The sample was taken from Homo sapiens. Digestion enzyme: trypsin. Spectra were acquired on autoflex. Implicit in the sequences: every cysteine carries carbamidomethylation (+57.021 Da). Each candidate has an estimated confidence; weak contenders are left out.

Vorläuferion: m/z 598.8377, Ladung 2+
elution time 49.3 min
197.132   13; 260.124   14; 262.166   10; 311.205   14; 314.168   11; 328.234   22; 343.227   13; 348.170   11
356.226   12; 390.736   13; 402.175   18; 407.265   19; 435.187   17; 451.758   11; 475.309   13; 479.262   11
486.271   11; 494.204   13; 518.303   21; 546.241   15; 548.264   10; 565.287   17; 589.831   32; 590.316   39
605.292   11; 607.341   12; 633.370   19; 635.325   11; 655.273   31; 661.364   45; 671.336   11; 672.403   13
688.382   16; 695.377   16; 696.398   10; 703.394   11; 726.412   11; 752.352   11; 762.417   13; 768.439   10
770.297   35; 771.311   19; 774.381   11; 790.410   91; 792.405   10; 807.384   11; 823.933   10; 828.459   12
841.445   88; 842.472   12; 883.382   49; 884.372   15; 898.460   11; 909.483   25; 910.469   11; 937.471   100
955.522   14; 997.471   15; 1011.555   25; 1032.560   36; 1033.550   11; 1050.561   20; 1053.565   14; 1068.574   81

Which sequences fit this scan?
* KGGIFSAEFLK	0.99

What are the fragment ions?
y3 407.265, y5 607.341, y7 841.445, y9 1011.555, y10 1068.574, b4 356.226, b7 661.364, b8 790.410, b9 937.471, b10 1050.561, y4-H2O 518.303, b5-NH3 486.271, b10-H2O 1032.560, b10-NH3 1033.550, a4 328.234, a7 633.370, a8 762.417, a9 909.483, prec-H2O++ 589.831, prec-NH3++ 590.316, internal-FSAE 435.187

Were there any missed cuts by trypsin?
No cut occurred after K1, so the count is 1.

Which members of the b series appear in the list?
b4, b7, b8, b9 and b10.